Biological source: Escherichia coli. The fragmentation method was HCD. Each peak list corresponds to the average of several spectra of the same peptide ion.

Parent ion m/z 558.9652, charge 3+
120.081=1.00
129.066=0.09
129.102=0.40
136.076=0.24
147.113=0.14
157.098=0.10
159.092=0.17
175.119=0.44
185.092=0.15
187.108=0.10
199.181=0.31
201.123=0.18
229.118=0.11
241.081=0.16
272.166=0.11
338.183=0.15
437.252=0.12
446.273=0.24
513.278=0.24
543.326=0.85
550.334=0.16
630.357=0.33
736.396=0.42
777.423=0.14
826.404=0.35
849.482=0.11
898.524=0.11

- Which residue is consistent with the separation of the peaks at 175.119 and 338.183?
  Delta = 163.064; match: tyrosine (Y) (residue mass 163.063).

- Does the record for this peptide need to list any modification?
  Modifications to report: none.

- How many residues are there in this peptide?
  The peptide has 15 residues.

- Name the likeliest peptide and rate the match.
  GRGLEPSELGELVYR 99%

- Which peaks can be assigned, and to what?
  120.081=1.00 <n/a>
129.066=0.09 <n/a>
129.102=0.40 <n/a>
136.076=0.24 <n/a>
147.113=0.14 <n/a>
157.098=0.10 <n/a>
159.092=0.17 <n/a>
175.119=0.44 <y1>
185.092=0.15 <n/a>
187.108=0.10 <n/a>
199.181=0.31 <n/a>
201.123=0.18 <n/a>
229.118=0.11 <n/a>
241.081=0.16 <n/a>
272.166=0.11 <n/a>
338.183=0.15 <y2>
437.252=0.12 <y3>
446.273=0.24 <n/a>
513.278=0.24 <b5>
543.326=0.85 <n/a>
550.334=0.16 <y4>
630.357=0.33 <n/a>
736.396=0.42 <y6>
777.423=0.14 <n/a>
826.404=0.35 <b8>
849.482=0.11 <y7>
898.524=0.11 <n/a>

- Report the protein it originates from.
  Transcriptional activator protein NhaR (nhaR, P0A9G2), residues 57 to 71.